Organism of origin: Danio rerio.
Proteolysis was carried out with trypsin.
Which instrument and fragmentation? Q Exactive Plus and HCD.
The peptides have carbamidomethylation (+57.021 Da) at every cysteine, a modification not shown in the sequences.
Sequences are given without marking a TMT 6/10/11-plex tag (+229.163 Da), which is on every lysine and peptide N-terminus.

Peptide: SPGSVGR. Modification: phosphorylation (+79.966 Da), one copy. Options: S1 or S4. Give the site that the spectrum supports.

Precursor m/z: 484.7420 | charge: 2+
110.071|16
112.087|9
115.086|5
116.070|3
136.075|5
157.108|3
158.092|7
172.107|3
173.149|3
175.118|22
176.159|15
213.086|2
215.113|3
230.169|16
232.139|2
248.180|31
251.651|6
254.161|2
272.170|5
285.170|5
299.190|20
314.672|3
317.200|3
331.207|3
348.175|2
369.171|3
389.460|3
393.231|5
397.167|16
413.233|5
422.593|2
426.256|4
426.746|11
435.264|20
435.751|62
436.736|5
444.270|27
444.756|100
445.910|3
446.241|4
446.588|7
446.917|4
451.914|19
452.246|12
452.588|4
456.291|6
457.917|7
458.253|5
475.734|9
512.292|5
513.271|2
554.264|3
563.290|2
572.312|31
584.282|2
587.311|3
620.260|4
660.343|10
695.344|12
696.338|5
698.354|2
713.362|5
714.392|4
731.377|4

The site is S1, and the peptide is written S(ph)PGSVGR. When tested against b1 at 397.167 and y6 at 572.312, the placement at S1 holds and the placement at S4 does not.

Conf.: 99%
Peak annotations:
m/z 112.087: immonium R-17
m/z 157.108: y1-18
m/z 158.092: y1-17
m/z 175.118: y1
m/z 215.113: y2-17
m/z 230.169: intact tag
m/z 232.139: y2
m/z 331.207: y3
m/z 369.171: a1
m/z 397.167: b1
m/z 435.751: precursor-98^2+
m/z 475.734: precursor-18^2+
m/z 572.312: y6
m/z 620.260: b4-18